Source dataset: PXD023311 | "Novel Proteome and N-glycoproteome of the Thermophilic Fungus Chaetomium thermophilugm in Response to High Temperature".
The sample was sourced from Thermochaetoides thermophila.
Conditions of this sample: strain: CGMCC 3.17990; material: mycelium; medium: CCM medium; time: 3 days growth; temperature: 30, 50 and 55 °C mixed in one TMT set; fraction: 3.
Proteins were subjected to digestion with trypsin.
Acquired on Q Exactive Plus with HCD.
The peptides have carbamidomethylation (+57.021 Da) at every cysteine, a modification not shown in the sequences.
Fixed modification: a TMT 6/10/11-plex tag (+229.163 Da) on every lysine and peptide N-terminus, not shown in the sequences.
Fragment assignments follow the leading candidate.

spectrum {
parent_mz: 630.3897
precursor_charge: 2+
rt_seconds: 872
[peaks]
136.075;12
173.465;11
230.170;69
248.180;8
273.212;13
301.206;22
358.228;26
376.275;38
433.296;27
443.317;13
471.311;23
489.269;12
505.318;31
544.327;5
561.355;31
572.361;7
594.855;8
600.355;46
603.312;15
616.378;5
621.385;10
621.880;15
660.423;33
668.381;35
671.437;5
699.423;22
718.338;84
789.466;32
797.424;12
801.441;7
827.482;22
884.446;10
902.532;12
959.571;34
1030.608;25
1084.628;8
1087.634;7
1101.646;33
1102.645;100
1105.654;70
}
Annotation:
376.275 → y1 +K
433.296 → y2 +G
561.355 → y3 +Q
660.423 → y4 +V
789.466 → y5 +E
959.571 → y7 +GI
301.206 → b1 +A
358.228 → b2 +G
471.311 → b3 +I
600.355 → b4 +E
699.423 → b5 +V
827.482 → b6 +Q
544.327 → y3-17
273.212 → a1
443.317 → a3
572.361 → a4
621.385 → p-18^2+
621.880 → p-17^2+
230.170 → cleaved tag
Assignment: AGIEVQGK
P(correct): 99%
Modified residues: only the fixed ones | Formula: C50[13C]8H100N12[15N]2O16 | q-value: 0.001 | Protein: Small ribosomal subunit protein uS10m (CTHT_0022500, G0S4E2) | Position in protein: 339-346 | Protein's organism: Chaetomium thermophilum | Specificity: one end was not made by the enzyme